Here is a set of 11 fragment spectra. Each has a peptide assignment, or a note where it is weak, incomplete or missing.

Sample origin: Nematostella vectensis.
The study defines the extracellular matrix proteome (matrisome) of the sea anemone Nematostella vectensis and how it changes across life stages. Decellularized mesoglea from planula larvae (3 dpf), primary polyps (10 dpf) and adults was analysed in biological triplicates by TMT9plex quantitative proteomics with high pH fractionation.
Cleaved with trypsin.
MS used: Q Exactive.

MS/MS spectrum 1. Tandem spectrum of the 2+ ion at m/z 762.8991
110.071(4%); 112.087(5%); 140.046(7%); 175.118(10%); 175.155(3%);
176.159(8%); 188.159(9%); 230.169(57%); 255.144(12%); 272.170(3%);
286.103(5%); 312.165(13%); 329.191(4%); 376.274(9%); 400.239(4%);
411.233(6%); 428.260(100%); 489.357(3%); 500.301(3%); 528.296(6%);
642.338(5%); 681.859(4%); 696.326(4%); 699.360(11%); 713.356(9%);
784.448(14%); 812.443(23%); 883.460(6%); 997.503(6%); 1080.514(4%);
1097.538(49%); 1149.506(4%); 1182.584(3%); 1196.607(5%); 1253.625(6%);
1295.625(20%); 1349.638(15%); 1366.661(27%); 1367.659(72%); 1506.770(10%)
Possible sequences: no peptide assigned

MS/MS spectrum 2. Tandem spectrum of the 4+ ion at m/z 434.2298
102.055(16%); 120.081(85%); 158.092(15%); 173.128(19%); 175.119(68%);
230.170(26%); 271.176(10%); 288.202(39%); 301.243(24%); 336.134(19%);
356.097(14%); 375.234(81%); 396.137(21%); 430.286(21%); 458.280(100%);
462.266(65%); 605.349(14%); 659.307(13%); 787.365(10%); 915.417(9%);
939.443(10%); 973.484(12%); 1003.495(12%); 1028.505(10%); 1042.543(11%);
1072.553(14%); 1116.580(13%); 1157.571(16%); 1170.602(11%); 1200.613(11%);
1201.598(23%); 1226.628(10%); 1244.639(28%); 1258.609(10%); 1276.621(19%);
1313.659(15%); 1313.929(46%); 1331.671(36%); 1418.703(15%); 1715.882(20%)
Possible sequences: no reliable match

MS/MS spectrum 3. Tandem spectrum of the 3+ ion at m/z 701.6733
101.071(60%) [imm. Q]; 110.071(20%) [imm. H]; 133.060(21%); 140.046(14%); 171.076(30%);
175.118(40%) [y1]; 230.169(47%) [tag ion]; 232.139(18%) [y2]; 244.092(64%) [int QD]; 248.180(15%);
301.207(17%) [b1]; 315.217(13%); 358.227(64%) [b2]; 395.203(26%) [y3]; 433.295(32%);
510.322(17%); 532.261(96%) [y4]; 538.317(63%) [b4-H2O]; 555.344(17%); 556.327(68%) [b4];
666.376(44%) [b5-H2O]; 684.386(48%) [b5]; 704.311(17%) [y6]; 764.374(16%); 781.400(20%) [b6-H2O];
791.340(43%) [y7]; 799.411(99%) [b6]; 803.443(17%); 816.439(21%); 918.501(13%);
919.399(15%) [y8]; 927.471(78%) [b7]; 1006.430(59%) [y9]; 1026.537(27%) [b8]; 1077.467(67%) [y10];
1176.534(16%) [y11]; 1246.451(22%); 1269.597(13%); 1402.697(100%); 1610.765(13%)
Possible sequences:
* [+229.1629]-AGPTQDQVASQSGDHYGR - 99%

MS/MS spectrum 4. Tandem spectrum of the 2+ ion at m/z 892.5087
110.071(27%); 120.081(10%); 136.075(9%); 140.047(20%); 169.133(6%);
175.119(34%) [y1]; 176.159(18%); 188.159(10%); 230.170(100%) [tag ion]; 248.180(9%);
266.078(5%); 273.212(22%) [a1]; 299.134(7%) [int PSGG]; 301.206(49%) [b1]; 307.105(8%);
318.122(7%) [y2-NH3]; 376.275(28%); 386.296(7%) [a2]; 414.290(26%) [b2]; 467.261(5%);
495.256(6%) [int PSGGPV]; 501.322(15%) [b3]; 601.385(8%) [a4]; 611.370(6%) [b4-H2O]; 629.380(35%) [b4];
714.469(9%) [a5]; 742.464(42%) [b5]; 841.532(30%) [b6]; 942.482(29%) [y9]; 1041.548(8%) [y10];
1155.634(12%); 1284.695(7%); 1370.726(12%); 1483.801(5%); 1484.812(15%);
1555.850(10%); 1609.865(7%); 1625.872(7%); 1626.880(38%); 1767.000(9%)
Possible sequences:
* [+229.1629]-ALSQLVPSGGPVLC[+57.0215]R at M+1 - 99%

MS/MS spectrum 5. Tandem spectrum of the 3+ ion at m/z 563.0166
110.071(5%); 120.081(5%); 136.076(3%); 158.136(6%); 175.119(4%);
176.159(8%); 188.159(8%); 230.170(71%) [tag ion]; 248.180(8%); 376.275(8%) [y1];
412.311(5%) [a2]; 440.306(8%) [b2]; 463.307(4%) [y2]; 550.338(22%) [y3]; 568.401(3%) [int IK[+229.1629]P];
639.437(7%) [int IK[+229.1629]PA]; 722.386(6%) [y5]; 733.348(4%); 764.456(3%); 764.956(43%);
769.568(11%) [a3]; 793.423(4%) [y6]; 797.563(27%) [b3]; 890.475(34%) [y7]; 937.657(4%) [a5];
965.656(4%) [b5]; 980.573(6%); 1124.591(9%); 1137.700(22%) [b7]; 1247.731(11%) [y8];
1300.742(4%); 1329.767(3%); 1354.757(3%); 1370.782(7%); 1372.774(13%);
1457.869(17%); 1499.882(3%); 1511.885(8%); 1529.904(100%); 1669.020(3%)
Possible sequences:
* [+229.1629]-PIK[+229.1629]PAGDSSK[+229.1629] - 99%

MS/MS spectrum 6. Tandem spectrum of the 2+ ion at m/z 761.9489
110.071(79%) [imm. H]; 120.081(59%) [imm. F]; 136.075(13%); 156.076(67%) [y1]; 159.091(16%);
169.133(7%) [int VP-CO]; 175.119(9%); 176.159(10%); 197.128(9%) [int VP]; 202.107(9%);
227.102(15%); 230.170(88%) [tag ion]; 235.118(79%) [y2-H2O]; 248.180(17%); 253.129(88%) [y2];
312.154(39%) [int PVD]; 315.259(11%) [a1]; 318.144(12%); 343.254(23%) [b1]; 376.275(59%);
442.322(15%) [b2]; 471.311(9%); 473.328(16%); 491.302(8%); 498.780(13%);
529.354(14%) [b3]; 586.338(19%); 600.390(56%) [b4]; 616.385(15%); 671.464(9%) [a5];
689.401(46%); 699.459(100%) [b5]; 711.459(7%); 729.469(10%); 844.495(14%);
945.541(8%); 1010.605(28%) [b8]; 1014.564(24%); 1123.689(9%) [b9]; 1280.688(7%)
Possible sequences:
* [+229.1629]-LVSAVPVDLFPH - 99%

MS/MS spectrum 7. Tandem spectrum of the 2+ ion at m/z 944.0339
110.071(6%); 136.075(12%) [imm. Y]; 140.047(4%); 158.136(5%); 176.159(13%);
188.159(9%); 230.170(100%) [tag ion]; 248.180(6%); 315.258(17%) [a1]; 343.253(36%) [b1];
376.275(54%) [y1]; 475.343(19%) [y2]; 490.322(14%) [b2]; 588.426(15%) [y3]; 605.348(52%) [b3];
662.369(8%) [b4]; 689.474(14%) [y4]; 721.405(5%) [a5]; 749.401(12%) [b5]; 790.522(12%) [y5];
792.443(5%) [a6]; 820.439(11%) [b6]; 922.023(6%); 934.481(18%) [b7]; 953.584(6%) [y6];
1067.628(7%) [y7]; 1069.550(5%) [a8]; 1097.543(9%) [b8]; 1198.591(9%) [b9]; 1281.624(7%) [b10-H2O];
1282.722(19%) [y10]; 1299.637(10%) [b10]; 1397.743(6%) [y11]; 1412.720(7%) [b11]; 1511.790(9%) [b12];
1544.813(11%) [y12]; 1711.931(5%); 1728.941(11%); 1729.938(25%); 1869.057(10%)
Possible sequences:
* [+229.1629]-LFN[+0.9840]GSANYTTLVK[+229.1629] - 99%

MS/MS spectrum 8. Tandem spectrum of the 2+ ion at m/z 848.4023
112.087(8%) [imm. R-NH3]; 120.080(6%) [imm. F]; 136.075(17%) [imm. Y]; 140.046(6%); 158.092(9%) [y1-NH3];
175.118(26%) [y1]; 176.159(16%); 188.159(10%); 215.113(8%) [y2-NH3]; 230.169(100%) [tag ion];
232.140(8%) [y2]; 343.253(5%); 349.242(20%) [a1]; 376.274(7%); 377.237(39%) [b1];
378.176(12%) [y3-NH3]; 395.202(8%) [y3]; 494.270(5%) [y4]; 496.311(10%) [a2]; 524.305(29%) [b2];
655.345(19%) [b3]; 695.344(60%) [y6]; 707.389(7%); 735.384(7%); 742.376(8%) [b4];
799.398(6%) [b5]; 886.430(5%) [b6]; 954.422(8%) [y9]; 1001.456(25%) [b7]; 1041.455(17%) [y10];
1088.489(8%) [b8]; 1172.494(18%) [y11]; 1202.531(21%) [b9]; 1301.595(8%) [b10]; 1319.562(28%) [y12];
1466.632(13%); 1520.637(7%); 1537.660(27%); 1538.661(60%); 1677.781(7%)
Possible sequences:
* [+229.1629]-FFMSGSDSNVYGR - 99%

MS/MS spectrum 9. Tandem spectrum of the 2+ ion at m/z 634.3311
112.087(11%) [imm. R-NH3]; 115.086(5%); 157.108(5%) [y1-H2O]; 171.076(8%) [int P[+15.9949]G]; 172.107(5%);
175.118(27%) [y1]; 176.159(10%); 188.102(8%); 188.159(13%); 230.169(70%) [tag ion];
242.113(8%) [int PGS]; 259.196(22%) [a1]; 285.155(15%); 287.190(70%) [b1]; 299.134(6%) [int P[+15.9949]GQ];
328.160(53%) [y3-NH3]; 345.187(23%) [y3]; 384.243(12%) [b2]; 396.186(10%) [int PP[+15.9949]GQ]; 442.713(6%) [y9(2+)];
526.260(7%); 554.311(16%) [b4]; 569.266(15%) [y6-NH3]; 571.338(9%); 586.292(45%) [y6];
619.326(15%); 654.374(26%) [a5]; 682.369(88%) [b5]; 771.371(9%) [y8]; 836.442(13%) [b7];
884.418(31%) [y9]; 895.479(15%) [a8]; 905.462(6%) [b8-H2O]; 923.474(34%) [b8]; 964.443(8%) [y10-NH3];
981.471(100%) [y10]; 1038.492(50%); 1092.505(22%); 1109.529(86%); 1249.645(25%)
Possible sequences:
* [+229.1629]-GPP[+15.9949]GQPGSP[+15.9949]GR - 75%

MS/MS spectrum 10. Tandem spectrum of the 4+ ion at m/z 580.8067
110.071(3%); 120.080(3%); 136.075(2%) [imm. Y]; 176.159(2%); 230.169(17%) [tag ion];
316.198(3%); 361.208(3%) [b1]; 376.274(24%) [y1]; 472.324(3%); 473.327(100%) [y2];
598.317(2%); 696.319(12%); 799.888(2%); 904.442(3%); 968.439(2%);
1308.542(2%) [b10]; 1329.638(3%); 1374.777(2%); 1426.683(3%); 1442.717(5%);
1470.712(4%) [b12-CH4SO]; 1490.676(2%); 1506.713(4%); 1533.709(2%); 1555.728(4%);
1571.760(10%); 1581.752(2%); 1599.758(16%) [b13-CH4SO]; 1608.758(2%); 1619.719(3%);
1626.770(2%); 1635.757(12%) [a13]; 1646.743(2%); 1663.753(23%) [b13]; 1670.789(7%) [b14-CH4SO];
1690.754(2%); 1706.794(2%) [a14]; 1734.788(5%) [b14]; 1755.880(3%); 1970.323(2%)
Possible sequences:
* [+229.1629]-MYGDAAM[+15.9949]TALILEALPK[+229.1629] + a potassium ion in place of a proton (+37.956 Da) (site open) - 35%

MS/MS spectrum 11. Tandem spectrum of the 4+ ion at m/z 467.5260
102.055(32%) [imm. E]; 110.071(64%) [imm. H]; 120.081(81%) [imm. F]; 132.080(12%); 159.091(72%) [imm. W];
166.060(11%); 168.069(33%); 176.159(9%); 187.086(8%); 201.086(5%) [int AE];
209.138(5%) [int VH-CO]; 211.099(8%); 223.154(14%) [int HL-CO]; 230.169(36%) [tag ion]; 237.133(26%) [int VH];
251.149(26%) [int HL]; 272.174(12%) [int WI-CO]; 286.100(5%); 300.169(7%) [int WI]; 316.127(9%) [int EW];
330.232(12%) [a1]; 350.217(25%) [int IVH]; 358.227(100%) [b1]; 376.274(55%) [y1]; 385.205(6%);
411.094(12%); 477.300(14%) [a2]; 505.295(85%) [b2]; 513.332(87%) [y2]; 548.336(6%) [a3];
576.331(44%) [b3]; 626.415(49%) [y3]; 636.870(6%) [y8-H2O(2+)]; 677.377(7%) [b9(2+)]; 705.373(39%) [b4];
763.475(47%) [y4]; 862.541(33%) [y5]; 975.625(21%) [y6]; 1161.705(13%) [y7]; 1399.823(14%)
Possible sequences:
* [+229.1629]-QFAEWIVHLHK[+229.1629] at M+1 - 99%